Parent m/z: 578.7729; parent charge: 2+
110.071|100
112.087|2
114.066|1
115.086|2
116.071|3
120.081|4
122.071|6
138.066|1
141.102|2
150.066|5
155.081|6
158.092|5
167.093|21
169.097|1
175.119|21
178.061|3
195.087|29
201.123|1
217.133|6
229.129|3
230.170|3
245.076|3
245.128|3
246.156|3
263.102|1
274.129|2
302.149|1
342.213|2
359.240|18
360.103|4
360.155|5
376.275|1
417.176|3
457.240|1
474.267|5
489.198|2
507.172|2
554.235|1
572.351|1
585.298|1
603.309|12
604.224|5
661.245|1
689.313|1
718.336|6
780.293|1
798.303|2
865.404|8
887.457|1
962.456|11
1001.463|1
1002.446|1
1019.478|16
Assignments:
- y1, 175.119
- y2, 246.156
- y3, 359.240
- y4, 474.267
- y5, 603.309
- y6, 718.336
- y7, 865.404
- y8, 962.456
- y9, 1019.478
- b2, 195.087
- b5, 554.235
- b7, 798.303
- y1-NH3, 158.092
- y2-NH3, 229.129
- y3-NH3, 342.213
- y4-NH3, 457.240
- y5-H2O, 585.298
- y9-H2O, 1001.463
- y9-NH3, 1002.446
- b3-H2O, 274.129
- b7-H2O, 780.293
- a2, 167.093
- int. GP, 155.081
- int. PF-CO, 217.133
- int. DE, 245.076
- int. PF, 245.128
- int. FD, 263.102
- int. GPF, 302.149
- int. DED, 360.103
- int. PFD, 360.155
- int. GPFD, 417.176
- int. PFDE, 489.198
- int. FDED, 507.172
- int. PFDED, 604.224
- immonium H, 110.071
- immonium R-NH3, 112.087
- immonium F, 120.081
Proposed peptides:
1. HGPFDEDLAR 99%
Modifications: none
Theoretical neutral mass: 1155.5309 Da
Error: +0.3 ppm
Backbone bonds with an ion: 9 of 9
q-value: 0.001
Source protein: non-specific serine/threonine protein kinase (sti, M9PI41)
Protein positions: 201-210
Taxon: Drosophila melanogaster
Order taken from the database: none

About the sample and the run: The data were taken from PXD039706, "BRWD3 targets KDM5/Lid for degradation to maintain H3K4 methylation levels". The material is from Drosophila melanogaster. Sample details: material: embryos; time: 18-24 h after egg laying; extract: anti-HA immunoprecipitation; mixed conditions: BRWD3-HA IP and Oregon-R control IP, 3 replicates each. The proteins underwent trypsin digestion. Instrument used: Orbitrap Fusion. Fragmentation used: HCD.